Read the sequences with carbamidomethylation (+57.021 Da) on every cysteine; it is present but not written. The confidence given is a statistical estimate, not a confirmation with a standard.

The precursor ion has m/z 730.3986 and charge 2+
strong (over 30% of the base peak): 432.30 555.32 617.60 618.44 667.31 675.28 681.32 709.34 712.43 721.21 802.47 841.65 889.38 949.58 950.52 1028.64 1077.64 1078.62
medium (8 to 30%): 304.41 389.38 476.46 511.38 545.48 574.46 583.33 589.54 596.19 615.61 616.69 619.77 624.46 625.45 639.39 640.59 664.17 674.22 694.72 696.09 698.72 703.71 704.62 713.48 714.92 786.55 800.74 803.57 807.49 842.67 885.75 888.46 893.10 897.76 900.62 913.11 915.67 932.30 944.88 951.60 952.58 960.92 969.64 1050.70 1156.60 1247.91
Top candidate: VLGLQFQEIQER, probability 99%
Intensity explained: 36%
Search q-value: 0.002
Protein: Guanylate cyclase soluble subunit alpha-2 (Gucy1a2, F8VQK3)
Species: Mus musculus
Precursor neutral mass: 1458.783 Da
Specificity: one end was not made by the enzyme
Order not shown by the fragments: G3-L4, E11-R12
Annotation: 432.30 y3, 545.48 y4, 802.47 y6, 949.58 y7, 1077.64 y8, 624.46 y10^2, 681.32 y11^2, 511.38 b5, 786.55 b7, 915.67 b8, 1028.64 b9, 1156.60 b10, 721.21 precursor-H2O^2, 803.57 y6+i, 950.52 y7+i, 1078.62 y8+i

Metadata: The sample is from Mus musculus. The sample: run type: fraction series; material: brain; extract: whole proteome, in-gel tryptic digest; fraction: 6. Enzyme used for proteolysis: trypsin. These are CID spectra acquired on LTQ Orbitrap. Expect fragment mass errors of up to 0.5 m/z.